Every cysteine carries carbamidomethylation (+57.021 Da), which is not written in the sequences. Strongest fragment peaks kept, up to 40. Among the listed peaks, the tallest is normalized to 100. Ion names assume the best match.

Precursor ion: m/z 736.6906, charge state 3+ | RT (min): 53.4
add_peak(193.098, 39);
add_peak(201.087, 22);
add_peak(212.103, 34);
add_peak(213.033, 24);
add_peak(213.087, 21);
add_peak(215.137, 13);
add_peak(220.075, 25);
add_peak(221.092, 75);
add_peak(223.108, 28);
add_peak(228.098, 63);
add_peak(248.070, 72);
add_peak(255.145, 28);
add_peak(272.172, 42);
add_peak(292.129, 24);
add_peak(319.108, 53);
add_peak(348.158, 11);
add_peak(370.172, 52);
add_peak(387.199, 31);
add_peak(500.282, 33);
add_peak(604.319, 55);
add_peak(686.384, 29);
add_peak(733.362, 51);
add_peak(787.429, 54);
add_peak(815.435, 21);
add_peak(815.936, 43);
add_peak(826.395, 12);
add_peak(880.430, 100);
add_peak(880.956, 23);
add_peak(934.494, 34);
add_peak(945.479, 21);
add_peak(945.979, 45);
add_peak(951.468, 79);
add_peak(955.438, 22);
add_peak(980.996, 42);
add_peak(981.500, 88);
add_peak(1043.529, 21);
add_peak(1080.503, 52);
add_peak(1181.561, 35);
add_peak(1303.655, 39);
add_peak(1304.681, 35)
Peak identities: 387.199 [y3]; 500.282 [y4]; 686.384 [y6]; 787.429 [y7]; 934.494 [y8]; 1303.655 [y12]; 815.435 [y15^2]; 880.956 [y16^2]; 945.479 [y17^2]; 980.996 [y18^2]; 248.070 [b2]; 319.108 [b3]; 370.172 [y3-NH3]; 220.075 [a2]; 945.979 [y17^2 iso1]; 981.500 [y18^2 iso1]
Interpretation: SCAEMGLRPNSAFTSVLPDR
Match confidence: probable
Other contenders: SCAEMGLRPNSAFTSVLDPR [outside chance]
The peaks leave doubt about the order of one residue pair.
Molecular formula: C92H150N28O31S2; Monoisotopic mass: 2207.0463 Da; Precursor mass error: +1.7 ppm; Share of listed intensity explained: 42%; Protein match: Leucine-rich repeat protein (LRRP) (LMXM_04_1200, E9AKA1); Position in protein: 37-56; Neutral mass: 2207.050 Da
Another precursor seems to contribute: YGATEAFEAFNPR [z=2] - 221.092 [b2]; 272.172 [y2]; 292.129 [b3]; 604.319 [y5]; 733.362 [y6]; 880.430 [y7]; 951.468 [y8]; 1080.503 [y9]; 1181.561 [y10]

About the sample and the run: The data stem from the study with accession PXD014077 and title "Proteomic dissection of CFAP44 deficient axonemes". Material from Leishmania mexicana MHOM/GT/2001/U1103 was analysed. Sample conditions: strain: MHOM/GT/2001/U1103 Cas9 T7; material: flagellar skeletons (axonemes) of promastigotes; genotype: parental (Cas9 T7); extract: detergent- and salt-insoluble flagellar skeleton fraction. The digestion used trypsin. Instrument = Q Exactive; fragmentation = HCD.